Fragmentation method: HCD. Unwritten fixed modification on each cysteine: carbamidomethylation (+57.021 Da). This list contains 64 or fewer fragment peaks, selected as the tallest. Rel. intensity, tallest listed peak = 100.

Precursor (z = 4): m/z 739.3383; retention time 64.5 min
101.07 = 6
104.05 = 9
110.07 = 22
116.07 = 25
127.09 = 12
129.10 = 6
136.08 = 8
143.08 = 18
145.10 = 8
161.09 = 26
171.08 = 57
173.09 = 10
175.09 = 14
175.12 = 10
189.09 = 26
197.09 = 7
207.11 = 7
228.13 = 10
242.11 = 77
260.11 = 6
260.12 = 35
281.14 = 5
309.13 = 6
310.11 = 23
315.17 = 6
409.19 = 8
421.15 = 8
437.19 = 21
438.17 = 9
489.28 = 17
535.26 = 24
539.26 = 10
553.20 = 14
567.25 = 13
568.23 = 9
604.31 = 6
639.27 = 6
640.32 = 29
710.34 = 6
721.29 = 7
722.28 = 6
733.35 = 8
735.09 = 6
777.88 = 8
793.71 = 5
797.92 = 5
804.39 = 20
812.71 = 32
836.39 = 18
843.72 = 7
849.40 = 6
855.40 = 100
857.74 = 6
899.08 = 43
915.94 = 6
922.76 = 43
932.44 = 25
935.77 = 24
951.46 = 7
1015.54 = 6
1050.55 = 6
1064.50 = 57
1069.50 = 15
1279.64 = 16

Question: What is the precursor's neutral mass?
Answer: 2953.324 Da, from (m/z − 1.00728) × 4.

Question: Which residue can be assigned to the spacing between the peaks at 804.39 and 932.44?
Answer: The difference is 128.05, which corresponds to glutamine (Q), residue mass 128.06.

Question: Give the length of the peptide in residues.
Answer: Residue count: 29.

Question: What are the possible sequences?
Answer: STAMGAGGGHPEAFESSTPLHQAEDSQVR
Estimated confidence: high

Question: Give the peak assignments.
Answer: 175.12 y1+; 489.28 y4+; 604.31 y5+; 733.35 y6+; 804.39 y7+; 932.44 y8+; 1069.50 y9+; 535.26 y9++; 1279.64 y11+; 640.32 y11++; 777.88 y14++; 915.94 y16++; 951.46 y17++; 1064.50 y19++; 793.71 y22+++; 812.71 y23+++; 836.39 y24+++; 855.40 y25+++; 899.08 y26+++; 922.76 y27+++; 189.09 b2+; 260.12 b3+; 171.08 b2-H2O+; 242.11 b3-H2O+; 161.09 a2+; 735.09 prec-NH3++++; 145.10 int. TA-CO; 173.09 int. TA; 228.13 int. QV; 260.11 int. AMG; 309.13 int. GGGH; 315.17 int. SQV; 101.07 imm. Q; 104.05 imm. M; 110.07 imm. H

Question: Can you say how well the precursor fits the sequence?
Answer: Computed m/z 739.3388, giving -0.7 ppm error.

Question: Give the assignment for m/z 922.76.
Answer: The peak at m/z 922.76 is the ion y27+++, which here means the last 27 residues (AMGAGGGHPEAFESSTPLHQAEDSQVR), charge 3+.

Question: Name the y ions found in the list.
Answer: y1, y4, y5, y6, y7, y8, y9, y11, y14, y16, y17, y19, y22, y23, y24, y25, y26 and y27.